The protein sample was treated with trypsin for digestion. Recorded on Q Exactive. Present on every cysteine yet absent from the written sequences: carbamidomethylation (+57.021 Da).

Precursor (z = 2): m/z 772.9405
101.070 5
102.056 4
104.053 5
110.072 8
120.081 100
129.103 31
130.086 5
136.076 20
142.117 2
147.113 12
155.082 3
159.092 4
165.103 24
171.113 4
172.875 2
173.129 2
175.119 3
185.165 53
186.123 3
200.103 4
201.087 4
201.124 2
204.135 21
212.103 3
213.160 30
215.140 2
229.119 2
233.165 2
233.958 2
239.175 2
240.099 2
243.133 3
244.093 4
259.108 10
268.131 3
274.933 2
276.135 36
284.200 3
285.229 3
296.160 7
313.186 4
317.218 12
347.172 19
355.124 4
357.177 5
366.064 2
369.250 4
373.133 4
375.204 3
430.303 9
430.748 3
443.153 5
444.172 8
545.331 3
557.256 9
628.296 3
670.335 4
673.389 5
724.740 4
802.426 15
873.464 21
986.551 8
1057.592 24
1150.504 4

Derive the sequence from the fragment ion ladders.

With a charge of 2+, the precursor at m/z 772.9405 amounts to 1543.866 Da as a neutral molecule.

The y ions, taken from the C-terminus, build up from water plus a proton (19.018):
y1 147.113: +128.095 = K
y2 204.135: +57.022 = G
y3 317.218: +113.083 = L/I
y4 430.303: +113.085 = L/I
y5 545.331: +115.028 = D
y6 673.389: +128.058 = Q
y7 802.426: +129.037 = E
y8 873.464: +71.038 = A
y9 986.551: +113.087 = L/I
y10 1057.592: +71.041 = A
Difference between MH+ and the last y ion: 487.28 = an unassigned stretch

So far the sequence reads [487.28 Da]ALAEQDLLGK, with masses in place of the unread parts. L stands for leucine or isoleucine, which have the same mass.

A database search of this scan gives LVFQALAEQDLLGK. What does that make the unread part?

- LVFQ: calculated 487.279, observed 487.28
Peptide mass: 1543.861 Da (calculated).

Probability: 0.99
What each peak is:
mz,ion
147.11,y1
204.14,y2
317.22,y3
430.30,y4
545.33,y5
673.39,y6
802.43,y7
873.46,y8
986.55,y9
1057.59,y10
213.16,b2
129.10,y1-18
130.09,y1-17
186.12,y2-18
185.17,a2
171.11,int. LG
200.10,int. QA
201.09,int. AE
201.12,int. DL-28
229.12,int. DL
244.09,int. QD
276.14,int. FQ
313.19,int. QAL
347.17,int. FQA
355.12,int. EQD-18
357.18,int. QDL
373.13,int. EQD
375.20,int. VFQ
444.17,int. AEQD
101.07,Q immonium
102.06,E immonium
120.08,F immonium